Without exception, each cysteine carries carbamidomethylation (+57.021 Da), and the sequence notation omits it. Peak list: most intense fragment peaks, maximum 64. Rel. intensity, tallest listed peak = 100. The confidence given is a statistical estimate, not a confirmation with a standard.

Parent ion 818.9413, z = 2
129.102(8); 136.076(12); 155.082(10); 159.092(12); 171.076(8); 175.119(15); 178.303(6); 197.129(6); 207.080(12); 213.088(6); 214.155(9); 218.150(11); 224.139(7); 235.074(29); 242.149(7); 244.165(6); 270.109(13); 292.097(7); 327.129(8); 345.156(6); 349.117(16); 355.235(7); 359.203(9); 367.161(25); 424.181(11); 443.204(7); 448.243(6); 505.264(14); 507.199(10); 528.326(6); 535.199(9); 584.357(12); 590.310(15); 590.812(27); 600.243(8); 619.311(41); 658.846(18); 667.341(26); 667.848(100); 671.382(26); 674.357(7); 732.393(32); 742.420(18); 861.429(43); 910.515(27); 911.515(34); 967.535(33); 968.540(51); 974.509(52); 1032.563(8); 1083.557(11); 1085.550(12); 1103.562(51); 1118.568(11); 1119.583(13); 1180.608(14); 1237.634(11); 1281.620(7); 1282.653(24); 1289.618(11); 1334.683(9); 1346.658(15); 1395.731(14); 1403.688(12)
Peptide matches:
1. LQIRHEQISDLER (probable, 90%)
Modified residues: none
Molecular formula: C69H117N23O23
Calculated mass: 1635.8693 Da
Bonds covered: 5 of 12
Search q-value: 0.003
Stretches of unproven order: L1-Q2, R4-Q7, S9-E12
Assigned peaks:
y1	175.119
a2	214.155
b2-18	224.139
b2	242.149
b3	355.235
y5	619.311
b11-17(2+)	658.846
y6	732.393
y10	1282.653
y11	1395.731

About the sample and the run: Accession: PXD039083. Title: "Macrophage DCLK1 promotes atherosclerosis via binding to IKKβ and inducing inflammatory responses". Organism of origin: Homo sapiens. Conditions of this sample: strain: HEK293T; material: cell lysate immunoprecipitate; genotype: Flag-DCLK1 overexpression; extract: co-immunoprecipitation. Digestion protease: trypsin. Fragmentation by HCD; spectra measured on Q Exactive Plus.